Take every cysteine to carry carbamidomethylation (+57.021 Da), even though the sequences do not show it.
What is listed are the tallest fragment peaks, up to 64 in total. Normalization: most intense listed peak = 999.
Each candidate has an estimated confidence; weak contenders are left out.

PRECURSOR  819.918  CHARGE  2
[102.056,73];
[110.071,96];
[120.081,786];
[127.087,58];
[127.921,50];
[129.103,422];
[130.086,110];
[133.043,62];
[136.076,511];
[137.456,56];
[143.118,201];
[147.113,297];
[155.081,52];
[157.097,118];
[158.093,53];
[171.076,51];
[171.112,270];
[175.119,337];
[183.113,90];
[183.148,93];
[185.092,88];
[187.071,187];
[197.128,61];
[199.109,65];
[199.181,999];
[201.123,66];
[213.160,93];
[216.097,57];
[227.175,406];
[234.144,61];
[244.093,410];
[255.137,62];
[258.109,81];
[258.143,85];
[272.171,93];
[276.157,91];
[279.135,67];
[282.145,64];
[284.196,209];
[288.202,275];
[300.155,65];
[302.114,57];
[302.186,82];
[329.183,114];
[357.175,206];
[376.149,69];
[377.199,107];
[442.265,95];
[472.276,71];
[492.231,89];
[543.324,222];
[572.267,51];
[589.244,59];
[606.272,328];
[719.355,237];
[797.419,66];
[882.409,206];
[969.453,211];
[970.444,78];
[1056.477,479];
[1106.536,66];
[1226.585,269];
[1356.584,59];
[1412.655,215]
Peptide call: LLGEGLSSYLNDTEK - 99%
Calculated monoisotopic mass: 1637.8148 Da
Share of listed intensity explained: 64%
Cleavages seen: 12 of 14
Protein: AAA+ ATPase domain-containing protein (PHATRDRAFT_44478, B7FU93)
Species: Phaeodactylum tricornutum
Neutral mass: 1637.821 Da
Residues the ladder does not order: G5-L6
Matched peaks: 199.181 a2, 136.076 imm Y, 1056.477 y9, 129.103 y1-H2O, 244.093 int GEG, 227.175 b2, 606.272 y5, 147.113 y1, 171.112 int LG, 1226.585 y11, 719.355 y6, 1412.655 y13, 969.453 y8, 284.196 b3, 357.175 int LGEG, 882.409 y7, 143.118 int LG-CO, 187.071 int GE, 130.086 y1-NH3, 377.199 y3, 276.157 y2, 183.113 int LS-H2O, 492.231 y4, 258.143 y2-H2O, 102.056 imm E, 201.123 int LS, 300.155 int LGE, 282.145 int LGE-H2O, 589.244 y5-NH3

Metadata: Species: Phaeodactylum tricornutum. Sample conditions: strain: Pt1 CCMP2561; material: cells; time: 7 days. Digestion was done with trypsin. MS/MS on Q Exactive HF, fragmentation by HCD.